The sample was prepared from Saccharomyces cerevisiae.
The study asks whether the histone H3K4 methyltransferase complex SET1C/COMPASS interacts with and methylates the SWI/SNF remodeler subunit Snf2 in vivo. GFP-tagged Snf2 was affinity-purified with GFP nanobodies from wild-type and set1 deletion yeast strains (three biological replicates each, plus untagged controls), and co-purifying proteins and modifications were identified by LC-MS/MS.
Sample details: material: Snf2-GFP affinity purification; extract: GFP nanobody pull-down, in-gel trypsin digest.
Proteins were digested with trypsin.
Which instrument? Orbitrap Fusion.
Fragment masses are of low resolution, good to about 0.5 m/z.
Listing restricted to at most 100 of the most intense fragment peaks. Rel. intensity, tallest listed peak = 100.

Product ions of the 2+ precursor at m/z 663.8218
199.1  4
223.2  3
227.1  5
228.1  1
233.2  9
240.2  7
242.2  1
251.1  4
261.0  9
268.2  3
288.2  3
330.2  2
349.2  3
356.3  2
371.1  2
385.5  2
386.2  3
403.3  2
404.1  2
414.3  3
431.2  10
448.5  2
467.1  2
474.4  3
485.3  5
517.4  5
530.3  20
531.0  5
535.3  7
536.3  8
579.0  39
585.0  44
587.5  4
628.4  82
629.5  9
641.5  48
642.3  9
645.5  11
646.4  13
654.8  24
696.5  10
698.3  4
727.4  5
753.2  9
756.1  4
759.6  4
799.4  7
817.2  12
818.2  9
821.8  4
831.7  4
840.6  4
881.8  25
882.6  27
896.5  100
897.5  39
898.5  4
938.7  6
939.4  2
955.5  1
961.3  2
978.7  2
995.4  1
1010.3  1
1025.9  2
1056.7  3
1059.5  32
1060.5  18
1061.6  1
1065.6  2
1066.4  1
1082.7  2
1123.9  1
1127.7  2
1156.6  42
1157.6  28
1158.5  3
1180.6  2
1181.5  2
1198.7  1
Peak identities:
349.2 y(3)
535.3 y(4)
698.3 y(5)
799.4 y(6)
896.5 y(7)
1059.5 y(8)
530.3 y(8)++
1156.6 y(9)
579.0 y(9)++
268.2 b(2)
431.2 b(3)
1180.6 b(9)
251.1 b(2)-NH3
414.3 b(3)-NH3
240.2 a(2)
403.3 a(3)
654.8 p-H2O++
897.5 y(7) iso1
1060.5 y(8) iso1
1157.6 y(9) iso1
1181.5 b(9) iso1
Best candidate: (cam)-LPYPTYWSDK - likely
Measured neutral mass: 1325.629 Da